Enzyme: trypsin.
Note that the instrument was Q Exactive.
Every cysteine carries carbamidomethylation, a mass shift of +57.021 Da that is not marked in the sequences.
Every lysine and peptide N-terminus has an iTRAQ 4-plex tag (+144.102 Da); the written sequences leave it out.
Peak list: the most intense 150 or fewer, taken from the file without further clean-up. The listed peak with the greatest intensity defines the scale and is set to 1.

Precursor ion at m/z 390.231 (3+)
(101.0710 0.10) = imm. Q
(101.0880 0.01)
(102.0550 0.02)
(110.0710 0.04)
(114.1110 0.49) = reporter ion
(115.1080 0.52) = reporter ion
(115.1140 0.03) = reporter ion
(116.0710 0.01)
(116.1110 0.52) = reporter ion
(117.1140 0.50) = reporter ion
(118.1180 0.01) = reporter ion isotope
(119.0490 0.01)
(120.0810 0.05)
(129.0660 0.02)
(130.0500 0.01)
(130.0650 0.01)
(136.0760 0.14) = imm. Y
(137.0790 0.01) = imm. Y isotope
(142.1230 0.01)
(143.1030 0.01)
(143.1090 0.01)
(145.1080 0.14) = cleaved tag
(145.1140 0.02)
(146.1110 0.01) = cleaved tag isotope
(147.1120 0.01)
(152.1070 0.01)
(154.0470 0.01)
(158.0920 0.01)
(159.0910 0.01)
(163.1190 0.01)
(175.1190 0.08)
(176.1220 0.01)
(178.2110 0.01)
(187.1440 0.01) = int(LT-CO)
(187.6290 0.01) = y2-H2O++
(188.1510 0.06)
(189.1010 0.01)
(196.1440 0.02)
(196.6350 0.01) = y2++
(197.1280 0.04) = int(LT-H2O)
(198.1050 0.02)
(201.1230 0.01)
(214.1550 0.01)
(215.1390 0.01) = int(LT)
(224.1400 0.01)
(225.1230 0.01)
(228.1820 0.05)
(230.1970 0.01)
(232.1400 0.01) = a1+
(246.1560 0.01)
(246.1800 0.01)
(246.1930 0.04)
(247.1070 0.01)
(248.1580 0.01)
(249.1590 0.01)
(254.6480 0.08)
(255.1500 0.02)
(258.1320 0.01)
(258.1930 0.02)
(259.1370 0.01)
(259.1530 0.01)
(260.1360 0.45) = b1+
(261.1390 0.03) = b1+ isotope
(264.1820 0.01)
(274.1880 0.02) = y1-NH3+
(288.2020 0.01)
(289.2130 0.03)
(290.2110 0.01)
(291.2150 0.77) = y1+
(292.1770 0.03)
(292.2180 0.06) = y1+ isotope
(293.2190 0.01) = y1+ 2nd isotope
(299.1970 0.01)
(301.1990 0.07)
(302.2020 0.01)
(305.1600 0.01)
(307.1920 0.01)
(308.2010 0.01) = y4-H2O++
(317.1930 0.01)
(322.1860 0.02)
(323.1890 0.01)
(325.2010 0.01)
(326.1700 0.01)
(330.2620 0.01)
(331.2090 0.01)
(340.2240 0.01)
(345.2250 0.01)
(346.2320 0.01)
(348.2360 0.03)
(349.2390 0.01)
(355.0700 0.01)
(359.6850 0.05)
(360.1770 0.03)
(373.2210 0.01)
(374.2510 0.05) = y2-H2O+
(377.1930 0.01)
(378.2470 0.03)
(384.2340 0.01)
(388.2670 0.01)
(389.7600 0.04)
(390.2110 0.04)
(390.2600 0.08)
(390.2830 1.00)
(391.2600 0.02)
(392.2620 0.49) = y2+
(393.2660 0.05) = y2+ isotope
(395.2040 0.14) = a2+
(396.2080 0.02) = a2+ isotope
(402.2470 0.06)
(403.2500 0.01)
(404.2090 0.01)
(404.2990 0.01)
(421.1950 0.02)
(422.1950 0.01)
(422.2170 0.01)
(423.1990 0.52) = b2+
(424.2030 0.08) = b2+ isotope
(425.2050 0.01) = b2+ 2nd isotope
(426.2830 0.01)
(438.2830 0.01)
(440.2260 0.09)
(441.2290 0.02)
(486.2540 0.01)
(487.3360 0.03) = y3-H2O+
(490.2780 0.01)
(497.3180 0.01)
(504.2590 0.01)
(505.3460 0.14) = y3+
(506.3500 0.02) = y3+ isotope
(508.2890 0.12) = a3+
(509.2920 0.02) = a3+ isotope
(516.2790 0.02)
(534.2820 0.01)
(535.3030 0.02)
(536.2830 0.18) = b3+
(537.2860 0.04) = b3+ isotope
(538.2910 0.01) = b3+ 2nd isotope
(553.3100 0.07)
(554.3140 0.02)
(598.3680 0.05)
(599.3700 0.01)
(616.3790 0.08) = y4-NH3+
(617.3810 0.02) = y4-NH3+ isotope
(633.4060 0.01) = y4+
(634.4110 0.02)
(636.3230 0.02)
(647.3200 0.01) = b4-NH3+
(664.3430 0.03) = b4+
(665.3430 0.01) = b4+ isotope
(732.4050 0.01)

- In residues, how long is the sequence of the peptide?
  A total of 7 residues.

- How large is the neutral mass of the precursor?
  By the relation M = (m/z − 1.00728) × 3, M is 1167.671 Da.

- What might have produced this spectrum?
  DYIQLTK
Certainty: 98%

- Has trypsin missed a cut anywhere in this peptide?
  Missed sites: 0.

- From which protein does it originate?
  PGAP2-interacting protein (Cwh43, Q91YL7), residues 590 to 596.